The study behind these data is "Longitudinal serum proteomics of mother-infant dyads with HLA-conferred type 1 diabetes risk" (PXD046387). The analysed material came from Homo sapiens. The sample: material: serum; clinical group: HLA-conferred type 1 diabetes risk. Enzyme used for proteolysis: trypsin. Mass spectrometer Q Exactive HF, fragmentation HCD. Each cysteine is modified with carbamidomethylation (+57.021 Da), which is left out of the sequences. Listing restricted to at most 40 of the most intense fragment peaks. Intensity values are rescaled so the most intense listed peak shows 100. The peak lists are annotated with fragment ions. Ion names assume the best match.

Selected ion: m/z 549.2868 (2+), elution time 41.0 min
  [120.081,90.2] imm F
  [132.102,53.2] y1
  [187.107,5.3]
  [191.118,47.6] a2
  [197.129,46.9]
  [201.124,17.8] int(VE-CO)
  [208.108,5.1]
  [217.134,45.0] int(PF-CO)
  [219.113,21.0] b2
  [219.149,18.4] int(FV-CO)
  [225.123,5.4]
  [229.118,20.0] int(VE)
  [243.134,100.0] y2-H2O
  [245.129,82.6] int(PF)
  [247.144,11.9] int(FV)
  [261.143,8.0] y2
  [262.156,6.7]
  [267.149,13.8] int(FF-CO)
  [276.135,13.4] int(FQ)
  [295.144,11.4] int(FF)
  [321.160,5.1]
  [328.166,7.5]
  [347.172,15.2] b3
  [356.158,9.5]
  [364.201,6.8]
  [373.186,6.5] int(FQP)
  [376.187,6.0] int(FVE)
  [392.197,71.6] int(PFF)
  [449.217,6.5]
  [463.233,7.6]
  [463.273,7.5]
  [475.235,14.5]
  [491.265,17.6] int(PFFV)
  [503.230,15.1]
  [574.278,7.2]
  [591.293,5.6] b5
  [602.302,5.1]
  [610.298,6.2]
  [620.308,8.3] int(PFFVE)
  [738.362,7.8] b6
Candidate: AFQPFFVEL
How sure: firm
Other contenders: n/a
Calculated monoisotopic mass: 1096.5593 Da
Mass error: -0.3 ppm
Explained intensity: 80%
Cleavages seen: 6 of 8
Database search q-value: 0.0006
Peptide ends: one end was not made by the enzyme